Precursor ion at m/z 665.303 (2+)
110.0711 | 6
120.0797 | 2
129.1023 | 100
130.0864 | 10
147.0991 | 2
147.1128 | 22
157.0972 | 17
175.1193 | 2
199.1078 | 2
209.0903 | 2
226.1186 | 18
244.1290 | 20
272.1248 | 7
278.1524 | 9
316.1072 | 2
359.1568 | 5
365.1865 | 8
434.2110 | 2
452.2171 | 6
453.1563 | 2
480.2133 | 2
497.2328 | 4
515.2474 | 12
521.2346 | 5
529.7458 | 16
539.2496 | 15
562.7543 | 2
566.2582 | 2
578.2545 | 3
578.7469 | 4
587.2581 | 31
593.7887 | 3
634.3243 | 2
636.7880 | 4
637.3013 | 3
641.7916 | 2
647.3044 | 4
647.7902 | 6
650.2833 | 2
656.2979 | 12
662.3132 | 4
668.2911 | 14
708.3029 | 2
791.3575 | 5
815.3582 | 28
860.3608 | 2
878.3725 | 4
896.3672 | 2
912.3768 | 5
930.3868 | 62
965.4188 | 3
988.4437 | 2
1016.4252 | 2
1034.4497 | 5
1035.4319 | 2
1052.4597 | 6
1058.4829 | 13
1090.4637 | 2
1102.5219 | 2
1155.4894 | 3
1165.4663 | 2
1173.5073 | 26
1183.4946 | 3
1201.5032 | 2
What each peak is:
  120.0797 imm F
  129.1023 a2
  130.0864 y1-NH3
  147.1128 y1
  157.0972 b2
  244.1290 a3
  272.1248 b3
  278.1524 y2
  359.1568 int(DKD)
  365.1865 y3
  434.2110 y4-H2O
  452.2171 y4
  497.2328 b5-H2O
  515.2474 b5
  521.2346 y5-H2O
  529.7458 y9++
  539.2496 y5
  578.2545 y10-H2O++
  578.7469 y10-NH3++
  587.2581 y10++
  636.7880 y11++
  650.2833 y6-H2O
  656.2979 precursor-H2O++
  662.3132 b6
  668.2911 y6
  791.3575 b7
  815.3582 y7
  912.3768 y8-H2O
  930.3868 y8
  965.4188 b9
  1034.4497 b10-H2O
  1035.4319 b10-NH3
  1052.4597 b10
  1058.4829 y9
  1155.4894 y10-H2O
  1173.5073 y10
  1183.4946 b11
Likeliest peptide: GVDKDFESSSMK
Confidence: 99%
PTMs: none; Calculated monoisotopic mass: 1328.5918 Da; Intensity explained: 86%; Bonds covered: 11 of 11; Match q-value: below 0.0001; Source protein: E3 ubiquitin-protein ligase RBBP6 (RBBP6, Q7Z6E9); Position in protein: 1155-1166; Observed mass: 1328.591 Da

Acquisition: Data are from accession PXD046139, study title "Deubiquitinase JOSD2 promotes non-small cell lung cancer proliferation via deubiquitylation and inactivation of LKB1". Sample origin: Homo sapiens. Sample conditions: material: cell lysate affinity pull-down. Protein digestion was performed with trypsin. Fragmentation: HCD; instrument: Q Exactive Plus.